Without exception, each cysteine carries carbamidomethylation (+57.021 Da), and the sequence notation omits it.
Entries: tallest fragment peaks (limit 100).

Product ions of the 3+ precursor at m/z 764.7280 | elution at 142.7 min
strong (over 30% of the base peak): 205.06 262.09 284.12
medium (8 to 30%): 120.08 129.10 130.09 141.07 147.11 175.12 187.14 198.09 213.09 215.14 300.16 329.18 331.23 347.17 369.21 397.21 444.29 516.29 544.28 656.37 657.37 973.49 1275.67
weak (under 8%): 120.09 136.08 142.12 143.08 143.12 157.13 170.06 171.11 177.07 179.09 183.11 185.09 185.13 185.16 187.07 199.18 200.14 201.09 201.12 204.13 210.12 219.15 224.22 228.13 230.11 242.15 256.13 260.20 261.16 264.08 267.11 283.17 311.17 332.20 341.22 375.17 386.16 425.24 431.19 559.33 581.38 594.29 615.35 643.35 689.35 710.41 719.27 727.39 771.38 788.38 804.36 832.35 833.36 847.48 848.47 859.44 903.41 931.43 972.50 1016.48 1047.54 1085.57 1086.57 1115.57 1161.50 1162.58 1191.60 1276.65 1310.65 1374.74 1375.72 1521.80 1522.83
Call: M(ox)GGLPDALFVIDAEHEHIAIK
Confidence in the match: 0.99
Modifications: oxidation on M1
Calculated mass: 2291.1620 Da
Error: +0.1 ppm
Cleavages seen: 14 of 20
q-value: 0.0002
Protein: Small ribosomal subunit protein uS2 (rpsB, B4F2D3)
Organism: Proteus mirabilis
Precursor neutral mass: 2291.162 Da
Specificity: one end was not made by the enzyme
Order not shown by the fragments: M1-G2, P5-L8, A13-E14, H17-I18
What each peak is: 147.11 is y1, 260.20 is y2, 331.23 is y3, 581.38 is y5, 710.41 is y6, 847.48 is y7, 1047.54 is y9, 1162.58 is y10, 1275.67 is y11, 1374.74 is y12, 1521.80 is y13, 205.06 is b2, 262.09 is b3, 375.17 is b4, 771.38 is b8, 129.10 is y1-H2O, 130.09 is y1-NH3, 141.07 is b2-CH4SO, 198.09 is b3-CH4SO, 311.17 is b4-CH4SO, 594.29 is b7-CH4SO, 177.07 is a2, 347.17 is a4, 228.13 is internal GGL, 284.12 is internal PDA, 300.16 is internal DAL, 332.20 is internal ALF, 397.21 is internal LPDA, 544.28 is internal PDALF, 643.35 is internal PDALFV, 120.08 is imm F

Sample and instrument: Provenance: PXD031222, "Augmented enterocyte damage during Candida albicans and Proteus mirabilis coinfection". The study's record names Candida albicans and Proteus mirabilis HI4320. Sample details: strain: HI4320; medium: KBM cell culture medium; treatment: none (unconditioned medium); time: 5 h. Digestion: trypsin. Which instrument? Q Exactive HF.